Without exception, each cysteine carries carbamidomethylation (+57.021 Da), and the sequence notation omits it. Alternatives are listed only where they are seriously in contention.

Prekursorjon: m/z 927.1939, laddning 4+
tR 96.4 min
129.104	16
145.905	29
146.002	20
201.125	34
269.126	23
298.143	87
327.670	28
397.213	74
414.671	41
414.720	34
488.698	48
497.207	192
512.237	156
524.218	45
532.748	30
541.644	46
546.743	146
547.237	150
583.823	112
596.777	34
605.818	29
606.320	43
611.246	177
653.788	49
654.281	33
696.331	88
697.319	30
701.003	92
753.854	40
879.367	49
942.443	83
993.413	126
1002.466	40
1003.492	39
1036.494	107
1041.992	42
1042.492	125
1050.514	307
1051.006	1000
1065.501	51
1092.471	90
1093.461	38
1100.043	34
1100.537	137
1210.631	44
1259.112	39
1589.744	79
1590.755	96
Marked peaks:
- int. PGN, 269.13
- int. PPTT, 397.21
- b10-NH3 2+, 488.70
- b10 2+, 497.21
- int. PPTTD, 512.24
- b5, 524.22
- y8 2+, 532.75
- b11 2+, 546.74
- b6, 611.25
- b13 2+, 653.79
- b15 2+, 753.85
- b9, 879.37
- b19-NH3 2+, 942.44
- b10, 993.41
- y18-NH3 2+, 1041.99
- y18-NH3 2+ isotope, 1042.49
- y18 2+, 1050.51
- b11, 1092.47
- y19 2+, 1100.04
- y19 2+ isotope, 1100.54
Suggested sequence: AAHDESPGNNVVDISVPPTTDGQKPNKLQCCQN[Deamidated]L as its M+1 isotope
Assignment confidence: 40%
Close rivals: AAHDESPGNNVVDISVPPTTDGQKPN[Deamidated]KLQCCQNL as its M+1 isotope [25%]; AAHDESPGNNVVDISVPPTTDGQKPNKLQ[Deamidated]CCQNL as its M+1 isotope [10%]; AAHDESPGNNVVDISVPPTTDGQKPNKLQCCQ[Deamidated]NL as its M+1 isotope [10%]
Observed mass: 3704.746 Da (M+1 peak)

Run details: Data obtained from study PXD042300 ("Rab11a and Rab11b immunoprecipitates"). Organism of origin: Homo sapiens. Experimental condition: strain: HEK293T; material: cell lysate immunoprecipitate; genotype: transient overexpression of 3xFLAG-RAB11B; treatment: pull-down bait: FLAG-RAB11B; extract: anti-FLAG M2 immunoprecipitate, SDS-PAGE in-gel trypsin digest. Peptides were produced with trypsin as the protease. Note that the data were acquired on Q Exactive HF with HCD fragmentation.